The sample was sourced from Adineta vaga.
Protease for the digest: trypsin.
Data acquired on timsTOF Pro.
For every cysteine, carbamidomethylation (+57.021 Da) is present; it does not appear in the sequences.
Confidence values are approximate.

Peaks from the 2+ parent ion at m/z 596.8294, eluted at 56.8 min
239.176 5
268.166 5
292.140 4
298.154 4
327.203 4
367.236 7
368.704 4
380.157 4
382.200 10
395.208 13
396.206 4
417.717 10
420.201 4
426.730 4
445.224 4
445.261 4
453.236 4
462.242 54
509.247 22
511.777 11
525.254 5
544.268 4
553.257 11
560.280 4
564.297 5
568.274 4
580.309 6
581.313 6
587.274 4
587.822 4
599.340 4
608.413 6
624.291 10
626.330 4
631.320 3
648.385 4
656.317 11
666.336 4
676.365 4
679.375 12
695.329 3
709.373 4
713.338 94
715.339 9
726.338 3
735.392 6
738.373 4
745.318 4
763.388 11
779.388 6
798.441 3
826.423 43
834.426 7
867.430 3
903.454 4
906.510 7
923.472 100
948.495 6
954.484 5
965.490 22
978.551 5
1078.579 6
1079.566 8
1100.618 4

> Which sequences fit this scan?
LGVPLGFGGPHAA (0.99)

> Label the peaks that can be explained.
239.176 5 ?
268.166 5 internal PLG
292.140 4 internal GPH
298.154 4 y3
327.203 4 ?
367.236 7 b4
368.704 4 ?
380.157 4 ?
382.200 10 ?
395.208 13 y4
396.206 4 ?
417.717 10 ?
420.201 4 ?
426.730 4 ?
445.224 4 ?
445.261 4 ?
453.236 4 ?
462.242 54 y10++
509.247 22 y6
511.777 11 y11++
525.254 5 ?
544.268 4 ?
553.257 11 ?
560.280 4 ?
564.297 5 ?
568.274 4 ?
580.309 6 ?
581.313 6 ?
587.274 4 ?
587.822 4 p-H2O++
599.340 4 ?
608.413 6 ?
624.291 10 ?
626.330 4 ?
631.320 3 ?
648.385 4 ?
656.317 11 y7
666.336 4 ?
676.365 4 ?
679.375 12 ?
695.329 3 ?
709.373 4 ?
713.338 94 y8
715.339 9 ?
726.338 3 ?
735.392 6 ?
738.373 4 ?
745.318 4 ?
763.388 11 ?
779.388 6 ?
798.441 3 b9
826.423 43 y9
834.426 7 ?
867.430 3 ?
903.454 4 ?
906.510 7 ?
923.472 100 y10
948.495 6 ?
954.484 5 ?
965.490 22 ?
978.551 5 ?
1078.579 6 ?
1079.566 8 y12
1100.618 4 ?

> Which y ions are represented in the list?
y3, y4, y6, y7, y8, y9, y10, y11 and y12.

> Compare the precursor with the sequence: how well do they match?
A theoretical m/z of 596.8273 puts the error at +3.5 ppm.

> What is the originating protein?
Histone-lysine N-methyltransferase, H3 lysine-79 specific (EDS130_LOCUS8222, A0A813X2P3, Adineta ricciae), residues 306 to 318; it is shared, with other genes numbering 8.

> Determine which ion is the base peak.
That's y10 at m/z 923.472, in other words the last 10 residues (PLGFGGPHAA), charge 1+.